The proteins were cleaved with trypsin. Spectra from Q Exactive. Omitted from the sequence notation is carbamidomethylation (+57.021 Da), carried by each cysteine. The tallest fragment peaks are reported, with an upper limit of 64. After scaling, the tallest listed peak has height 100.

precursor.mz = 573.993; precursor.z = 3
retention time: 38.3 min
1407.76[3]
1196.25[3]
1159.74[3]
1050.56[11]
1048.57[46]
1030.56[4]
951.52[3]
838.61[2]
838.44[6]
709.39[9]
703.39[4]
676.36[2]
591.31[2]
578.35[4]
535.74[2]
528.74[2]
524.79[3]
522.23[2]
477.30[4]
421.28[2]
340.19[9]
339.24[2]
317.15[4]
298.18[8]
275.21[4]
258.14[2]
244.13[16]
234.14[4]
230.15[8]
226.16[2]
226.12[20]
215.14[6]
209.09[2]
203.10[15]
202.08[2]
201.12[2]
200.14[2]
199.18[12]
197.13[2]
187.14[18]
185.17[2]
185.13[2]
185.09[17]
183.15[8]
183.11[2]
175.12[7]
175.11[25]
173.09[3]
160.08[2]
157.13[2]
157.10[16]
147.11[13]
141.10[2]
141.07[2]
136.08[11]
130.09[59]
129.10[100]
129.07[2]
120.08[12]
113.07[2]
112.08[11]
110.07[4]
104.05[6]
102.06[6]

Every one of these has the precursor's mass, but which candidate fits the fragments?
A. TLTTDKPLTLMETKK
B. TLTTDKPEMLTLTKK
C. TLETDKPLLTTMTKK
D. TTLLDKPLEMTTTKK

Option D. b and y ions that find a matching peak: 3 for A, 3 for B, 4 for C and 10 for D.

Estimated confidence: near certain
Assignments:
y1 +K: 147.11
y2 +K: 275.21
y4 +TT: 477.30
y5 +T: 578.35
y6 +M: 709.39
y7 +E: 838.44
y8 +L: 951.52
y9 +P: 1048.57
y9(2+): 524.79
b2 +TT: 203.10
y1-18: 129.10
y1-17: 130.09
y4-18(2+): 230.15
y9-18: 1030.56
b2-18: 185.09
b3-18: 298.18
a2: 175.11
internal TL-28: 187.14
internal TL-18: 197.13
internal TL: 215.14
internal KP: 226.16
internal DK: 244.13
internal KPL: 339.24
internal PLE: 340.19
E immonium: 102.06
M immonium: 104.05